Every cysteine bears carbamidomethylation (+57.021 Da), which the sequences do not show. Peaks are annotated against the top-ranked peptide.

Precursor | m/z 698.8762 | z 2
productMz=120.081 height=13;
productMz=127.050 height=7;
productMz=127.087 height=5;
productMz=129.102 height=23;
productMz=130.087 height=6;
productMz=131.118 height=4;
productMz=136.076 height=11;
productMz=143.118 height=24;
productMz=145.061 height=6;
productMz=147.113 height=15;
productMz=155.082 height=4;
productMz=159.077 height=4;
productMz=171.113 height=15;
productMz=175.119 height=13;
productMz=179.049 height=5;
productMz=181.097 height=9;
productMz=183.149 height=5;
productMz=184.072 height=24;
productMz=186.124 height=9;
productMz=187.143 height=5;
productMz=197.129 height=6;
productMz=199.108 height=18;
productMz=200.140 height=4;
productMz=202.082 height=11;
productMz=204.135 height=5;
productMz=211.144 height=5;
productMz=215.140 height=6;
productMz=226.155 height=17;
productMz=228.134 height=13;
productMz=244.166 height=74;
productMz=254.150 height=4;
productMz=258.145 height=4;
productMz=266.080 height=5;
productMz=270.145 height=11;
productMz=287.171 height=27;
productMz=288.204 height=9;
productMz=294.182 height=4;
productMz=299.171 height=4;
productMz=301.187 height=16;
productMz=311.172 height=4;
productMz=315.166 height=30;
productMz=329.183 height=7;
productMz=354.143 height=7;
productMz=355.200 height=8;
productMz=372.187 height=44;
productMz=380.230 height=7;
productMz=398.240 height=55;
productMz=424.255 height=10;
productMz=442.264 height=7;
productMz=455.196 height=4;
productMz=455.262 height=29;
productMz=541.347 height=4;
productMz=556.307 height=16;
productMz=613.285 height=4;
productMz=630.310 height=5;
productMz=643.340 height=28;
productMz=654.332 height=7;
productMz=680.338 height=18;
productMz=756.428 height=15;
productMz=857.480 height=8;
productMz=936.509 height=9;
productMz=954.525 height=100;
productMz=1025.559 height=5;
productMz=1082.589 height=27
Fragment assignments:
  147.113 y1 +K
  204.135 y2 +G
  301.187 y3 +P
  398.240 y4 +P
  455.262 y5 +G
  556.307 y6 +T
  643.340 y7 +S
  756.428 y8 +I
  857.480 y9 +T
  954.525 y10 +P
  1025.559 y11 +A
  1082.589 y12 +G
  145.061 b1 +(carb)-T
  202.082 b2 +G
  315.166 b3 +I
  372.187 b4 +G
  129.102 y1-H2O
  130.087 y1-NH3
  186.124 y2-H2O
  380.230 y4-H2O
  936.509 y10-H2O
  184.072 b2-H2O
  287.171 a3
  127.087 int(GP-CO)
  143.118 int(GI-CO)
  155.082 int(GP)
  159.077 int(TG)
  171.113 int(GI)
  181.097 int(PT-H2O)
  187.143 int(TI-CO)
  197.129 int(TI-H2O)
  199.108 int(PT)
  215.140 int(TI)
  228.134 int(GIG)
  270.145 int(APT)
  299.171 int(GIGA)
Top candidate: (carb)-TGIGAPTISTGPPGK
Match confidence: high
Calculated monoisotopic mass: 1395.7358 Da; Bond coverage: 14 of 14; Source protein: Chitinase-like protein 3 (Chil3, O35744); Location: 279-293; Species: Mus musculus; Observed mass: 1395.738 Da; Order not shown by the fragments: none

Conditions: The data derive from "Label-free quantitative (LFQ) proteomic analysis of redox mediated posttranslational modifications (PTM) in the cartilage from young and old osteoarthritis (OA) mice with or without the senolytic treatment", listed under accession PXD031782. In terms of species, the sample is from Mus musculus. Conditions of this sample: strain: C57BL/6; material: knee joint cartilage; health: osteoarthritis (anterior cruciate ligament transection). Protease: trypsin. Instrument | Q Exactive HF.